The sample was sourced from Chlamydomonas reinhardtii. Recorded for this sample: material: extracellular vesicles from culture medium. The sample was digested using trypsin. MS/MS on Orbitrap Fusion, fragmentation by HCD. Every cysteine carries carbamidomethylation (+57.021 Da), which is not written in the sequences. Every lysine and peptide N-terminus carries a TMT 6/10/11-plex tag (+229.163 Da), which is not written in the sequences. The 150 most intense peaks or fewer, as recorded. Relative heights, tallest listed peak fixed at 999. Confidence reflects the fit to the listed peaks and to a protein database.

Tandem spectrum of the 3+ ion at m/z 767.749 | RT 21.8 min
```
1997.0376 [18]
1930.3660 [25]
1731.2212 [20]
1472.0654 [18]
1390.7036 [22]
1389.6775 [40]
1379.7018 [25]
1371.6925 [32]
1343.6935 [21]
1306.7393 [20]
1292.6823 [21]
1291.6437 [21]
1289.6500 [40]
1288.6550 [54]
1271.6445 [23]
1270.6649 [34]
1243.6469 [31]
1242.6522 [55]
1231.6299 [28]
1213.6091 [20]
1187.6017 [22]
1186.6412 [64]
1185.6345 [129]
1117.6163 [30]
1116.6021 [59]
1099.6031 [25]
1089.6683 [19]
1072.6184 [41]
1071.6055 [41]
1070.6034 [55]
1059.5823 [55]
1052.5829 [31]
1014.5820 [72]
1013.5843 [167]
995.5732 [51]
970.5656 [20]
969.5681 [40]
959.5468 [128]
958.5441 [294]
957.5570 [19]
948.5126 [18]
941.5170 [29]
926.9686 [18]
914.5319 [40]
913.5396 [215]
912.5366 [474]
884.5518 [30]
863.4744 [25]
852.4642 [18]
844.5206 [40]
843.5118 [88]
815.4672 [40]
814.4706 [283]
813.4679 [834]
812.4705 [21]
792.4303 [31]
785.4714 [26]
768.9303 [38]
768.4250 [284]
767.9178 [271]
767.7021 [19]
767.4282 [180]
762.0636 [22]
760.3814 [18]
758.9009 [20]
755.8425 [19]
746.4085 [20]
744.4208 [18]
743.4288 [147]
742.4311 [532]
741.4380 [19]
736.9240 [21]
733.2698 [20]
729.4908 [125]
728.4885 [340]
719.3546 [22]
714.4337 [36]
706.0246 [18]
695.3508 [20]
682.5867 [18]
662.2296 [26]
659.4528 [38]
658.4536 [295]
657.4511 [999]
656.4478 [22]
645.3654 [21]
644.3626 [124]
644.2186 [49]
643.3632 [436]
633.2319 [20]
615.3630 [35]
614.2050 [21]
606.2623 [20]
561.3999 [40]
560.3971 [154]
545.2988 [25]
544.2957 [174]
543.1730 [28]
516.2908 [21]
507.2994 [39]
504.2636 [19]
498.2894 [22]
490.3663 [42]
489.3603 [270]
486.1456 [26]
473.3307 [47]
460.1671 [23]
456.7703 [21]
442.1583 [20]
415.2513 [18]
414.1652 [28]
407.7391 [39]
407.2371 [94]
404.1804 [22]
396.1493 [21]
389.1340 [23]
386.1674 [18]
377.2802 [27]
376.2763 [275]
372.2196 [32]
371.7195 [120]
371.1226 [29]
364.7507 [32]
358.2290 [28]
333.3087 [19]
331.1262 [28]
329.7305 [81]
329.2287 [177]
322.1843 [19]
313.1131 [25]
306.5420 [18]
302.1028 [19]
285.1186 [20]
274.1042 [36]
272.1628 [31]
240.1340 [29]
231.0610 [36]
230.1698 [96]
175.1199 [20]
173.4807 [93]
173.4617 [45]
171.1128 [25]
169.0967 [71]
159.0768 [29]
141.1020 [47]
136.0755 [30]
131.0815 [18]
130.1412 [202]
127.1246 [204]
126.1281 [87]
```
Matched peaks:
126.1281 reporter
127.1246 reporter
130.1412 reporter
131.0815 internal-TG-CO
141.1020 internal-AP-CO
159.0768 internal-TG
169.0967 internal-AP
171.1128 internal-VA
230.1698 cleaved tag
231.0610 internal-N[+0.9840]D
240.1340 internal-APA
272.1628 internal-AVT
274.1042 internal-TGD
329.2287 y4++
329.7305 y4++ M+1
331.1262 internal-TGDG
358.2290 b1
364.7507 y5++
376.2763 y1
377.2802 y1 M+1
389.1340 internal-DGTN[+0.9840]
415.2513 b2
489.3603 y2
490.3663 y2 M+1
544.2957 b3
545.2988 b3 M+1
560.3971 y3
561.3999 y3 M+1
615.3630 a4
643.3632 b4
644.3626 b4 M+1
645.3654 b4 M+2
657.4511 y4
658.4536 y4 M+1
659.4528 y4 M+2
695.3508 y12++
714.4337 a5
728.4885 y5
729.4908 y5 M+1
742.4311 b5
743.4288 b5 M+1
785.4714 a6
813.4679 b6
814.4706 b6 M+1
815.4672 b6 M+2
843.5118 y6
844.5206 y6 M+1
912.5366 b7
913.5396 b7 M+1
941.5170 y7-NH3
958.5441 y7
959.5468 y7 M+1
995.5732 b8-H2O
1013.5843 b8
1014.5820 b8 M+1
1052.5829 b9-H2O
1059.5823 y8
1070.6034 b9
1071.6055 b9 M+1
1116.6021 y9
1185.6345 b10
1186.6412 b10 M+1
1231.6299 y10
1242.6522 b11
1243.6469 b11 M+1
1271.6445 y11-NH3
1288.6550 y11
1289.6500 y11 M+1
1343.6935 b12
1371.6925 y12-H2O
Sequence: QGEVVAVTGDGTN[+0.9840]DAPALK
Posterior probability: 99%
Theoretical neutral mass: 2300.2266 Da | Intensity explained: 76% | Bond coverage: 18 of 18 | Source protein: Calcium-transporting ATPase (CHLRE_02g145100v5, A0A2K3E3U6) | Location: 674-692